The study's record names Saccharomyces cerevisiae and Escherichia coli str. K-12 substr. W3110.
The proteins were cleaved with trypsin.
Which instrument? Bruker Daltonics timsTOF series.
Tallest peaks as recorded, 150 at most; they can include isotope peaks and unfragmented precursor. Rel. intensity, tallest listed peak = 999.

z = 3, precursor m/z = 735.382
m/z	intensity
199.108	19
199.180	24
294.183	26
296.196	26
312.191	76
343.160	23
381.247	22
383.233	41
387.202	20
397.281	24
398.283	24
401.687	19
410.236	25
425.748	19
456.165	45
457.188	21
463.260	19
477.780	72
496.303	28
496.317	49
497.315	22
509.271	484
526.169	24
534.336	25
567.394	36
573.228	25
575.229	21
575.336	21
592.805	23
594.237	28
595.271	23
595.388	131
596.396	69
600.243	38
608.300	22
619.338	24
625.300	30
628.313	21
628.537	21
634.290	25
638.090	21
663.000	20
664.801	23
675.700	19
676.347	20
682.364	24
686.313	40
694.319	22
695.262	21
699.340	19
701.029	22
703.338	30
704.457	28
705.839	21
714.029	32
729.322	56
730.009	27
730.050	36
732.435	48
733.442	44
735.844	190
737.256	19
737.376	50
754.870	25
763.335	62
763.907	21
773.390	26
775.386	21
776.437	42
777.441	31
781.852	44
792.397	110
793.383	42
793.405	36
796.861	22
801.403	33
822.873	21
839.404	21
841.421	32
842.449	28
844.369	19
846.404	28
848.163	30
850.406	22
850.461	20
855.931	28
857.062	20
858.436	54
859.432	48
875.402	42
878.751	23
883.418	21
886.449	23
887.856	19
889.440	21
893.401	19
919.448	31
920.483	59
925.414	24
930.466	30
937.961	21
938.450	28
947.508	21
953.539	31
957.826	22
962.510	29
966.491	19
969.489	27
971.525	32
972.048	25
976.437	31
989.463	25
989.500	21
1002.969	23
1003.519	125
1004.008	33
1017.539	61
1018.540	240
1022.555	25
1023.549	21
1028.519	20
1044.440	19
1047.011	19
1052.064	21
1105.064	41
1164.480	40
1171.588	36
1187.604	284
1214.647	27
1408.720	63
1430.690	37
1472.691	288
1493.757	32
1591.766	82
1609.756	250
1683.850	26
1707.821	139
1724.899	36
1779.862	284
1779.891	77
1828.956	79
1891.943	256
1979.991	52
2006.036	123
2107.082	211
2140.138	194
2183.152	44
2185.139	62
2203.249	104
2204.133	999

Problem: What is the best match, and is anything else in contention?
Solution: PTLIAVHPENDPKGEGM[Oxidation]AIAK
Est. probability: 99%
Next best: n/a

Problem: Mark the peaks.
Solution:
b2 199.108
b3-18 294.183
b3 312.191
internal LIAV 397.281
b5 496.317
b5 13C 497.315
y10^2 509.271
b6 595.388
b6 13C 596.396
b7 732.435
b7 13C 733.442
y8 792.397
y8 13C 793.405
y15-17^2 796.861
y16-17^2 846.404
y9 920.483
y18-18^2 937.961
y18-17^2 938.450
y10-64 953.539
y19-64^2 971.525
y19^2 1003.519
y10 1017.539
b11 1187.604
y14 1472.691
y15-18 1591.766
y15 1609.756
y17 1779.862
y18-64 1828.956
y19 2006.036
y20 2107.082
precursor 2204.133